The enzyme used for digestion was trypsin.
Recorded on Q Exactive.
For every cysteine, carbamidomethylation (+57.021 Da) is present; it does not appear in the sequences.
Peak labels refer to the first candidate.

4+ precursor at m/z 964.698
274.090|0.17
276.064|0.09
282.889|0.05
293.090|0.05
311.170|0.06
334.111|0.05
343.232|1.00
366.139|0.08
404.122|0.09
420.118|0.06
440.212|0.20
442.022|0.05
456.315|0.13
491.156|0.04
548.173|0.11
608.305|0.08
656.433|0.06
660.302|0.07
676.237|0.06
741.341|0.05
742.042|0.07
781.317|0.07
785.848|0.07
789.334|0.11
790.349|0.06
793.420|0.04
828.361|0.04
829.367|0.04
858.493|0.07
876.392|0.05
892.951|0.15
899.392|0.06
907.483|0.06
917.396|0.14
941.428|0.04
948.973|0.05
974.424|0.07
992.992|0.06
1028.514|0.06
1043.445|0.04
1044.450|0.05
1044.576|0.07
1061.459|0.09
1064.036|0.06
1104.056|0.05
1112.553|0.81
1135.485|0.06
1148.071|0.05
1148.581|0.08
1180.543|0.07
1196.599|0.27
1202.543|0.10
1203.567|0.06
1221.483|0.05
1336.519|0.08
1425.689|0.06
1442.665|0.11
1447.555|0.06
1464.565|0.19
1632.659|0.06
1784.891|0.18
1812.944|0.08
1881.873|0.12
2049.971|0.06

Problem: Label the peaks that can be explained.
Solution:
343.232: y3
456.315: y4
656.433: y6
858.493: y8
1044.576: y9
1784.891: y15
892.951: y15^2+
992.992: y17^2+
1028.514: y18^2+
1064.036: y19^2+
1112.553: y20^2+
742.042: y20^3+
1148.071: y21^2+
1196.599: y22^2+
660.302: b6
789.334: b7
917.396: b8
974.424: b9
1061.459: b10
1221.483: b11
1336.519: b12
1464.565: b13
1632.659: b15
948.973: y16-NH3^2+
1104.056: y20-NH3^2+
899.392: b8-H2O
1043.445: b10-H2O
1447.555: b13-NH3
276.064: int. CD
311.170: int. APAA
404.122: int. CDQ
420.118: int. GSCD
440.212: int. PAAAE
491.156: int. SCDQ
741.341: int. PQKEEE
1044.450: b10-H2O isotope
1148.581: y21^2+ isotope

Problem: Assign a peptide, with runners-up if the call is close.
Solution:
  LGLSCEEQGSCDQPAPAAAEPQKEEEWSDSLIPVK, probability 99%

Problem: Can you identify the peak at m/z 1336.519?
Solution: For m/z 1336.519, the assignment is b12: the first 12 residues (LGLSCEEQGSCD), charge 1+.

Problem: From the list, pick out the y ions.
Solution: y3, y4, y6, y8, y9, y15, y17, y18, y19, y20, y21 and y22.